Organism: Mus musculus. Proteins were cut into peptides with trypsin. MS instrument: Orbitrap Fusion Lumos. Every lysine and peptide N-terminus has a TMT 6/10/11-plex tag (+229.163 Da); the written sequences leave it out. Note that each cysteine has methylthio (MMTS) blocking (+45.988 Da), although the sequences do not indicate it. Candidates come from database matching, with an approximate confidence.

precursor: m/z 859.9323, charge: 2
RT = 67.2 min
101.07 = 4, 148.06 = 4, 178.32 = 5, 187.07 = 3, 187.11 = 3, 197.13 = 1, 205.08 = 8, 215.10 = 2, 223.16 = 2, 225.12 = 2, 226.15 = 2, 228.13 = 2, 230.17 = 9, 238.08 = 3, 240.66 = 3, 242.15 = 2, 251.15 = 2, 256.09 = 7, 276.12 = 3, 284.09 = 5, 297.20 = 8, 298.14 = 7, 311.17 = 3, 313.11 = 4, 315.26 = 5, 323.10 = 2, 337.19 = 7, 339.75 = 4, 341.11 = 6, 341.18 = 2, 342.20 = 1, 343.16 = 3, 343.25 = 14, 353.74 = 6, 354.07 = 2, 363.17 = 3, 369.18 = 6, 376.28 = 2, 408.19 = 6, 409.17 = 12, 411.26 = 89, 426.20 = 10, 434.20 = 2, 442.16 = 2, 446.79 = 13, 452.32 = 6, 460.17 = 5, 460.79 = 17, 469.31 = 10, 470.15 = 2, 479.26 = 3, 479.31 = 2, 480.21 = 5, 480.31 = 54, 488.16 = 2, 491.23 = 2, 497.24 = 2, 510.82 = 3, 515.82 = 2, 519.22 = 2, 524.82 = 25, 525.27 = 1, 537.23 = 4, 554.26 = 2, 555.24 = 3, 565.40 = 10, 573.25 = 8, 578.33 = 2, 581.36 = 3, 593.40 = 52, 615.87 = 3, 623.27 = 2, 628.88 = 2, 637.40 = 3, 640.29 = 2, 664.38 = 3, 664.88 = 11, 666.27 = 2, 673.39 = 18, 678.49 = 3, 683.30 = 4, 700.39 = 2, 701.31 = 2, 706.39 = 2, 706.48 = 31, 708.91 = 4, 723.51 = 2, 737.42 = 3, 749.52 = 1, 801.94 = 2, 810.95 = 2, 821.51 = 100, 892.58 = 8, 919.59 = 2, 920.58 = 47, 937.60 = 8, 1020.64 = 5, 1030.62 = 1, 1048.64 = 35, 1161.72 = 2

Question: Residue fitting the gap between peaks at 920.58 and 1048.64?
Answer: The interval measures 128.06 and matches glutamine (Q), residue mass 128.06.

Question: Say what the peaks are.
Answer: b5 (821.51) | b2 (480.31) | b3 (593.40) | b6 (920.58) | b7 (1048.64) | b4 (706.48) | b7^2 (524.82) | b10-H3PO4^2 (673.39) | b6^2 (460.79) | b1 (343.25) | a3 (565.40) | intact tag (230.17) | y6-H3PO4 (573.25) | a6 (892.58) | y2 (205.08) | a2 (452.32) | y5-H3PO4 (460.17) | a7 (1020.64) | a1 (315.26) | b11-H3PO4^2 (708.91) | y1 (148.06) | imm(Q) (101.07) | a4 (678.49) | y2-H2O (187.07) | int. DV-CO (187.11) | b8^2 (581.36) | int. HIID (479.26) | int. DVQ (343.16) | b9-H3PO4^2 (615.87) | y3 (276.12) | b12-H3PO4^2 (737.42) | int. VQ (228.13) | y7-H3PO4 (701.31) | int. DV (215.10) | int. HI (251.15) | b8 (1161.72) | b7-H2O^2 (515.82) | p-H3PO4^2 (810.95) | int. S(+79.97)DA (354.07) | int. HI-CO (223.16) | int. QL (242.15) | b7-H2O (1030.62) | int. IID (342.20)

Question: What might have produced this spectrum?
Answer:
1. LHIIDVQLS(+79.97)DAGE (99%)

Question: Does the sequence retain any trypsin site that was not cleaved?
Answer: None present.